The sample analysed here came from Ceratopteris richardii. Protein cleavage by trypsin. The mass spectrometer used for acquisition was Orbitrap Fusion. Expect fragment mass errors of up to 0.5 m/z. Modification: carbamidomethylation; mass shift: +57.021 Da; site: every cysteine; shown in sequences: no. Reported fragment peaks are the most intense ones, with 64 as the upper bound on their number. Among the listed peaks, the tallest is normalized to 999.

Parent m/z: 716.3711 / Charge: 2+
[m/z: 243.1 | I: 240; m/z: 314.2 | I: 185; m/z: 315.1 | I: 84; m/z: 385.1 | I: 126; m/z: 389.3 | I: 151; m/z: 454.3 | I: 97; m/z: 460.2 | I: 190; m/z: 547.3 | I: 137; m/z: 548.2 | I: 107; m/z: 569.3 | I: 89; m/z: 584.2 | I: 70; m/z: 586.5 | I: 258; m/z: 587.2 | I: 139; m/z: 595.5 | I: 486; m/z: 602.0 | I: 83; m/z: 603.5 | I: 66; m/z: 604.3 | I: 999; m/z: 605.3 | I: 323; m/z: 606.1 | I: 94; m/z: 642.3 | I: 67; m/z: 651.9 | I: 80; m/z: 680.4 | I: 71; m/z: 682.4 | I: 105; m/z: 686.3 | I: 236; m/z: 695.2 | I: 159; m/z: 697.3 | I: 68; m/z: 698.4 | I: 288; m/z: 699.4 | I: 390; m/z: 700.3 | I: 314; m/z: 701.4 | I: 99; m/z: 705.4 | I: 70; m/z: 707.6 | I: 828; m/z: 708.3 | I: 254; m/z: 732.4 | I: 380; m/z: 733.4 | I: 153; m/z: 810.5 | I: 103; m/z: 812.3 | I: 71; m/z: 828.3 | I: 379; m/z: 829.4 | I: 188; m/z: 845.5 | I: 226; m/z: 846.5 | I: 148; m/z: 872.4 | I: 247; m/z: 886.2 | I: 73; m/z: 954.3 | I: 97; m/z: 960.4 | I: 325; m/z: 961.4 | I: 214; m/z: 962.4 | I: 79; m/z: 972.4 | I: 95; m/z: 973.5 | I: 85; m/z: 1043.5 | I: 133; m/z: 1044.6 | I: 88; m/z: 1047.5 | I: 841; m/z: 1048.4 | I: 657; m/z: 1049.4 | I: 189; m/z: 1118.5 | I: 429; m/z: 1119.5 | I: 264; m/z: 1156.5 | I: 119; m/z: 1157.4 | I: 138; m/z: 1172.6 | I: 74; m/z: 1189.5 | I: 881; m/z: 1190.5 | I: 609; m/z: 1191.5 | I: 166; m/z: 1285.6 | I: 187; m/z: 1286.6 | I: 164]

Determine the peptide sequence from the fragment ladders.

Since the precursor at m/z 716.3711 has charge 2+, its neutral mass is 1430.728 Da.

y ladder as read from the C-terminus, with water plus a proton (19.018) as the base:
y? 389.3: +370.3 = unidentified residues
y? 460.2: +70.9 = A
y? 547.3: +87.1 = S
y? 604.3: +57.0 = G
y? 732.4: +128.1 = K/Q
y? 845.5: +113.1 = L/I
y? 960.4: +114.9 = D
y? 1047.5: +87.1 = S
y? 1118.5: +71.0 = A
y? 1189.5: +71.0 = A
From the final y ion to the whole peptide (MH+): 242.2 = possibly E + L/I, or K/Q + N

From the N-terminus, the b series, with one proton (1.007) as its origin:
b2 243.1: +242.1 = possibly E + L/I, or K/Q + N
b3 314.2: +71.1 = A
b4 385.1: +70.9 = A
b? 828.3: +443.2 = unidentified residues
b? 972.4: +144.1 = possibly G + S
b? 1043.5: +71.1 = A
b? 1156.5: +113.0 = L/I
b? 1285.6: +129.1 = E
Beyond the last b ion, up to the whole peptide (MH+, less water): 128.1 = K/Q

That gives <242.1>AASDL(K/Q)GSALE(K/Q); these steps do not settle the rest. Read L as L or I.

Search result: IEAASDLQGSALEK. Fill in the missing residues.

242.1 Da is IE, whose residues add up to 242.127.
The whole peptide comes to 1430.725 Da, against 1430.728 measured.

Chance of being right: 99%
Peak identities:
243.1 → b2
314.2 → b3
385.1 → b4
389.3 → y3
454.3 → b5-H2O
460.2 → y4
547.3 → y5
569.3 → b6-H2O
595.5 → y12^2
604.3 → y6
605.3 → y6+i
682.4 → b7-H2O
707.6 → precursor-H2O^2
732.4 → y7
733.4 → y7+i
828.3 → b8
829.4 → b8+i
845.5 → y8
846.5 → y8+i
954.3 → b10-H2O
960.4 → y9
961.4 → y9+i
972.4 → b10
1043.5 → b11
1044.6 → b11+i
1047.5 → y10
1048.4 → y10+i
1118.5 → y11
1119.5 → y11+i
1156.5 → b12
1172.6 → y12-NH3
1189.5 → y12
1190.5 → y12+i
1285.6 → b13
1286.6 → b13+i